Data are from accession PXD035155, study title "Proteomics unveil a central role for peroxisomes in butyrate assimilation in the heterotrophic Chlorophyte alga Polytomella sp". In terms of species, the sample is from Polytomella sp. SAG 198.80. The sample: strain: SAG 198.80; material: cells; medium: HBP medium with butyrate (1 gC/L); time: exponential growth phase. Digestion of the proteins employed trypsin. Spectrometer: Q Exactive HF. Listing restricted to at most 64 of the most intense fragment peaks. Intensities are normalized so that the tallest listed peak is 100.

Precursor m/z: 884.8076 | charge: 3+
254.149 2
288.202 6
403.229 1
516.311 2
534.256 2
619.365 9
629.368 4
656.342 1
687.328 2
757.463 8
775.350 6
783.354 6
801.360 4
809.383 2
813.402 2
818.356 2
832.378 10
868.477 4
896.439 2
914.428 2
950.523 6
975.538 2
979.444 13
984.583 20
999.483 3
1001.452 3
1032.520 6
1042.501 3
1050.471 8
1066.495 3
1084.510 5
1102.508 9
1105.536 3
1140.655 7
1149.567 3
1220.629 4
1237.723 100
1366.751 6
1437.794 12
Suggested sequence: EEKELGDISTLAEPGVVQQLIDLR (0.90)
PTMs: none
Formula: C115H194N30O41
Calculated mass: 2651.4018 Da
Intensity explained: 71%
Bond coverage: 11 of 23
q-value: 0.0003
Measured neutral mass: 2651.401 Da
Residues whose order the peaks leave open: E1-D7, I8-T10, G15-V16, V17-Q18, Q19-L20, L23-R24
Annotated peaks: [(288.202, "y2"), (403.229, "y3"), (516.311, "y4"), (757.463, "y6"), (984.583, "y8"), (1140.655, "y10"), (1237.723, "y11"), (619.365, "y11²⁺"), (1366.751, "y12"), (1437.794, "y13"), (801.360, "b7"), (1102.508, "b10"), (868.477, "y7-NH3"), (975.538, "y18-NH3²⁺"), (783.354, "b7-H2O"), (896.439, "b8-H2O"), (1084.510, "b10-H2O"), (254.149, "int. PGV")]